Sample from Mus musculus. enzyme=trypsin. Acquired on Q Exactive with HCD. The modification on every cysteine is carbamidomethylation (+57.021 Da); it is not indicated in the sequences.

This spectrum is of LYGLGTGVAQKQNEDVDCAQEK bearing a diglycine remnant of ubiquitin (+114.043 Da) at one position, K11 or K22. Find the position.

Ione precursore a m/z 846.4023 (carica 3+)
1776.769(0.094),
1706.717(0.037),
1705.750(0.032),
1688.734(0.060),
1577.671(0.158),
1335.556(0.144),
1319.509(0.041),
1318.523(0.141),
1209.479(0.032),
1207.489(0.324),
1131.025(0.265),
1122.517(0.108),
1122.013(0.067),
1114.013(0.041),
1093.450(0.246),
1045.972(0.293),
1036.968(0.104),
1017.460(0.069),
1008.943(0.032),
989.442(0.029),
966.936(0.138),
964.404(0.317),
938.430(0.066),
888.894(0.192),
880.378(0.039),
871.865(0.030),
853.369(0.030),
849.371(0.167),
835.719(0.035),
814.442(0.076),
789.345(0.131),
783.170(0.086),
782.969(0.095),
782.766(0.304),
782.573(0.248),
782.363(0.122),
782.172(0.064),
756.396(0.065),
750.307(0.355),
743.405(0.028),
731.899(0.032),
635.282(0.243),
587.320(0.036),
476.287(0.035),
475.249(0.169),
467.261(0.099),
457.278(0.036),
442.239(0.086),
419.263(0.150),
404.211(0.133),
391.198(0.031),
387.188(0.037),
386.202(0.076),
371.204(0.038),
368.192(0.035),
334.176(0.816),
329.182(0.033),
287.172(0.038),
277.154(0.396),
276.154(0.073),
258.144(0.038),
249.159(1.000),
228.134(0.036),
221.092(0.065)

The site of modification is K11; the peptide is LYGLGTGVAQK(+114.04)QNEDVDCAQEK. K11 accounts for y6 at 750.307, y8 at 964.404 and y9 at 1093.450, which K22 cannot do.

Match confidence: secure
Matched peaks: 249.159 = a2; 334.176 = b3; 277.154 = b2; 750.307 = y6; 1207.489 = y10; 964.404 = y8; 1045.972 = y18²⁺; 1131.025 = y20²⁺; 1093.450 = y9; 635.282 = y5; 888.894 = y14²⁺; 475.249 = y4; 849.371 = y7; 1577.671 = y12; 1335.556 = y11; 1318.523 = y11-NH3; 966.936 = y16²⁺; 404.211 = y3; 789.345 = y12²⁺; 1122.517 = b20-H2O²⁺; 1036.968 = y18-H2O²⁺; 1776.769 = y14; 442.239 = internal AQK(+114.04); 386.202 = y3-H2O; 814.442 = b9-H2O; 276.154 = y2; 1017.460 = y17²⁺; 1122.013 = y20-H2O²⁺; 938.430 = y15²⁺; 221.092 = internal YG; 1688.734 = y13-NH3; 880.378 = y14-NH3²⁺; 258.144 = y2-H2O; 371.204 = internal QK(+114.04); 387.188 = y3-NH3; 228.134 = internal GLG; 587.320 = b6-H2O; 329.182 = internal GLGT; 1008.943 = y17-NH3²⁺; 1705.750 = y13; 391.198 = internal YGLG; 853.369 = y13²⁺; 743.405 = b8-H2O